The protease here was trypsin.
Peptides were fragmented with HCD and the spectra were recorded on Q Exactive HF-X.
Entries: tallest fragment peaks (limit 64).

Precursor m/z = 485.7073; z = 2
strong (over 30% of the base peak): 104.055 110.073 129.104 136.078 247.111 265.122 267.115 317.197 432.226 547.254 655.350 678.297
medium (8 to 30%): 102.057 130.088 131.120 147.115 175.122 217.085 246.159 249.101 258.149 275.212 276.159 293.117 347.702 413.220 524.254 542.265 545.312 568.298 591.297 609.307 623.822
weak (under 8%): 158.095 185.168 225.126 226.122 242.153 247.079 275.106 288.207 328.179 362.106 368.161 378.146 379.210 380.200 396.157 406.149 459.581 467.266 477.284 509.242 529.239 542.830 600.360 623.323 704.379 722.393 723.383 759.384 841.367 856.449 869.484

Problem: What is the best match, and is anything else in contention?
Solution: EYMDDAAR
Estimated confidence: confident, 99%

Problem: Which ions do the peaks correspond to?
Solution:
  547.254 y5
  678.297 y6
  104.055 immonium M
  265.122 a2
  432.226 y4
  136.078 immonium Y
  317.197 y3
  175.122 y1
  246.159 y2
  102.057 a1
  293.117 b2
  406.149 b3-H2O
  247.079 internal-MD
  275.106 b2-H2O
  529.239 y5-H2O
  158.095 y1-NH3
  362.106 internal-MDD
  841.367 y7

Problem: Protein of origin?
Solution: Nitroreductase (CKN69_10415, A0A2R8A0D6, Carnobacterium divergens), residues 187 to 194; number of other genes with the same peptide: 2.

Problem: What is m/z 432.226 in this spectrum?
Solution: The ion y4 gives the peak at m/z 432.226; it corresponds to the last 4 residues (DAAR), charge 1+.

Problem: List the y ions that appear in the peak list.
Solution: y1, y2, y3, y4, y5, y6 and y7.

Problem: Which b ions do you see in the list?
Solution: b2.